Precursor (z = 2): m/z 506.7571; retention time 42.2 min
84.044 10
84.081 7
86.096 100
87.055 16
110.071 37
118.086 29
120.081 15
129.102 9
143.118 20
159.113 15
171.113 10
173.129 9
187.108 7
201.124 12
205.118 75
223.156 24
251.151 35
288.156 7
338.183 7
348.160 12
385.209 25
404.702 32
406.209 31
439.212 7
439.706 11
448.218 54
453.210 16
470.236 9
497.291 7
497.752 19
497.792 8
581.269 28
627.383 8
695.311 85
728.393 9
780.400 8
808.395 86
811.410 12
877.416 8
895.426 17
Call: HLSDQNLSV
ID confidence: confident
Runners-up: none found
Modified residues: none
Monoisotopic mass: 1011.4985 Da
Mass error: +1.1 ppm
Matched intensity: 80%
Protein: Aprataxin and PNK-like factor (APLF, Q8IW19)
Location: 194-202
Order not fixed by the main ion series: H1-L2
Assigned peaks:
- 118.086: y_1+
- 205.118: y_2+
- 251.151: b_2+
- 338.183: b_3+
- 453.210: b_4+
- 581.269: b_5+
- 695.311: b_6+
- 348.160: b_6++
- 808.395: b_7+
- 404.702: b_7++
- 895.426: b_8+
- 448.218: b_8++
- 187.108: y_2-H2O+
- 877.416: b_8-H2O+
- 439.212: b_8-H2O++
- 439.706: b_8-NH3++
- 223.156: a_2+
- 780.400: a_7+
- 497.752: precursor-H2O++
- 173.129: int. LS-CO
- 201.124: int. LS
- 84.044: imm. Q-NH3
- 86.096: imm. L/I
- 87.055: imm. N
- 110.071: imm. H
Another precursor seems to contribute: GLLNKTPPTA (2+), giving b_2+ 171.113, y_3+ 288.156, y_4+ 385.209, b_6+ 627.383, y_7+ 728.393

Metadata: Sample: Homo sapiens. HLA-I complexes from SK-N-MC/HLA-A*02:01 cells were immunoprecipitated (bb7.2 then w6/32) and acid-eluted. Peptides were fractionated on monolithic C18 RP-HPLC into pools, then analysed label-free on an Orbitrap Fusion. Sample conditions: run type: fraction series; strain: SK-N-MC expressing HLA-A*02:01; material: cells; health: Ewing sarcoma; treatment: interferon gamma; dose: 100 IU/mL; time: 24 h; extract: HLA class I peptides (bb7.2 immunoprecipitation); fraction: 4. Protease treatment was omitted before the peptides were measured. The peptide ions were fragmented by HCD; the mass spectrometer was Orbitrap Fusion.